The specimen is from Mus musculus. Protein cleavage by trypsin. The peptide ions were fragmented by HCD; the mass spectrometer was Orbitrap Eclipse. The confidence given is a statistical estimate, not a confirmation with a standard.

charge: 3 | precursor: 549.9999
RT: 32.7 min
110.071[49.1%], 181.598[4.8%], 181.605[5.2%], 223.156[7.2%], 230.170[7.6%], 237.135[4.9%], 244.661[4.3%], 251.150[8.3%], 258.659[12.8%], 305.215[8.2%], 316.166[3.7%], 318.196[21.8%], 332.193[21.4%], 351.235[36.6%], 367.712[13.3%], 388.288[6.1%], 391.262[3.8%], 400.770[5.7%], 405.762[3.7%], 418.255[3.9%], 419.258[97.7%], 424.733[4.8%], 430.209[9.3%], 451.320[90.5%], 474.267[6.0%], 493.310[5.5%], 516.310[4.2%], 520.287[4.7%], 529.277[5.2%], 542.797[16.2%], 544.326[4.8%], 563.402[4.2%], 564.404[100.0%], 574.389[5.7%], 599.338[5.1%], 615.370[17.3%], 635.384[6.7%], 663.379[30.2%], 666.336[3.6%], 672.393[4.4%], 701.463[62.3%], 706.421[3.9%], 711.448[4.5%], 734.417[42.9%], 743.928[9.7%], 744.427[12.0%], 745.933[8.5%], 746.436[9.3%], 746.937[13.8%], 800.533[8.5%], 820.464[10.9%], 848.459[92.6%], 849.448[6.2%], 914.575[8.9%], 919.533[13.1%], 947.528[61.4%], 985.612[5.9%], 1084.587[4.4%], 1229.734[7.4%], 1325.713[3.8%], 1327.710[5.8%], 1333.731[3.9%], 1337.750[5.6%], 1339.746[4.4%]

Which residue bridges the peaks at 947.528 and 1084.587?
A gap of 137.059 fits histidine (H), residue mass 137.059.

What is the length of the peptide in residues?
The peptide has 9 residues.

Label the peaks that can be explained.
Imm-H (110.071); int(HL-CO) (223.156); int(VH) (237.135); int(HL) (251.150); tag ion (305.215); int(PFA) (316.166); y_3²⁺ (351.235); a_1 (391.262); y_4²⁺ (400.770); b_1 (419.258); int(PFAN) (430.209); y_1 (451.320); y_6²⁺ (493.310); b_2 (516.310); int(PFANV) (529.277); b_7²⁺ (542.797); p-NH3³⁺ (544.326); y_2 (564.404); b_8²⁺ (599.338); y_8²⁺ (615.370); a_3 (635.384); b_3 (663.379); int(PFANVH) (666.336); y_3 (701.463); a_4 (706.421); b_4 (734.417); y_4 (800.533); a_5 (820.464); b_5 (848.459); y_5 (914.575); a_6 (919.533); b_6 (947.528); y_6 (985.612); b_7 (1084.587); y_8 (1229.734)

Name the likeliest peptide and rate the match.
[TMTpro]-NPFANVHLK[TMTpro] - 0.99

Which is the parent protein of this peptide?
BAR/IMD domain-containing adapter protein 2 (Baiap2, Q8BKX1), residues 514 to 522.

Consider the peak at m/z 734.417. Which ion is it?
For m/z 734.417, the assignment is b_4: the first 4 residues (NPFA), charge 1+.